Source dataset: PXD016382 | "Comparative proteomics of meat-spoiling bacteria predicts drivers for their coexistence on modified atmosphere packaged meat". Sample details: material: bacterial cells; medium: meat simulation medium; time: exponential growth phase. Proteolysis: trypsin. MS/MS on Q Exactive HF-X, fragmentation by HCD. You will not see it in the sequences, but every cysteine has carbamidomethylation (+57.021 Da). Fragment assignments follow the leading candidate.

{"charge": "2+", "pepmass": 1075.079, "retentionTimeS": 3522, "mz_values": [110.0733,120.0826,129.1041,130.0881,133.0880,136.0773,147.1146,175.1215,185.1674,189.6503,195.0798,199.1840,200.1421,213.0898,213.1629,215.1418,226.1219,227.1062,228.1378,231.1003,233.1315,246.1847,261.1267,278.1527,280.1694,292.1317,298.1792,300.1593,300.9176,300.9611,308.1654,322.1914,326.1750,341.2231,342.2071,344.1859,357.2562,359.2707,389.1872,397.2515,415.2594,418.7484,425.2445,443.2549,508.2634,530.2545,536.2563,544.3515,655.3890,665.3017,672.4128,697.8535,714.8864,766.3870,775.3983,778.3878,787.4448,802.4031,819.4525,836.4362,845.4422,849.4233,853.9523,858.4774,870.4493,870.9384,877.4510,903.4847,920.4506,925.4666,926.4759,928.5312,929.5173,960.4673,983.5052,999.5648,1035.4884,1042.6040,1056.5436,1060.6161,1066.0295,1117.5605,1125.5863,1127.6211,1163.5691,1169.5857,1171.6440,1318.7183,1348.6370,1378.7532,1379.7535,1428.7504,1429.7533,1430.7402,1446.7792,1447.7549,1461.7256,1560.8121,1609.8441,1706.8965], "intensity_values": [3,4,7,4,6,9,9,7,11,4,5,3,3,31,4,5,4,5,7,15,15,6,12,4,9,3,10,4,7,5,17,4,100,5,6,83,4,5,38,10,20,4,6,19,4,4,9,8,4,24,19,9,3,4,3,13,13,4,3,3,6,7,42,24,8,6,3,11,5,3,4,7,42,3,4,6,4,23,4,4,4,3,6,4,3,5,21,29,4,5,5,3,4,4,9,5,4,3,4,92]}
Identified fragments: 147.11: y1; 246.18: y2; 359.27: y3; 544.35: y6; 672.41: y7; 787.44: y8; 858.48: y9; 929.52: y10; 1042.60: y11; 1171.64: y12; 1318.72: y13; 1446.78: y14; 1609.84: y15; 1706.90: y16; 853.95: y16++; 903.48: y17++; 231.10: b2; 344.19: b3; 443.25: b4; 129.10: y1-H2O; 130.09: y1-NH3; 655.39: y7-NH3; 1429.75: y14-NH3; 714.89: y14-H2O++; 845.44: y16-NH3++; 213.09: b2-H2O; 326.18: b3-H2O; 425.24: b4-H2O; 415.26: a4; 185.17: internal LV-CO; 213.16: internal LV; 215.14: internal TL; 233.13: internal PY-CO; 261.13: internal PY; 292.13: internal YQ; 341.22: internal GALV; 389.19: internal PYQ; 536.26: internal PYQF; 665.30: internal PYQFE; 778.39: internal PYQFEI; 120.08: imm(F); 136.08: imm(Y)
Suggested sequence: ETLVPYQFEIAADQGGALVK (99%)
Modified residues: none
Formula: C98H153N23O31
Calculated mass: 2148.1103 Da
Explained intensity: 74%
From protein: GTPase HflX (hflX, A0AAW9JRV4)
Location: 358-377
Species: Carnobacterium maltaromaticum
Precursor neutral mass: 2148.143 Da
Residues the ladder does not order: E1-T2, G15-A17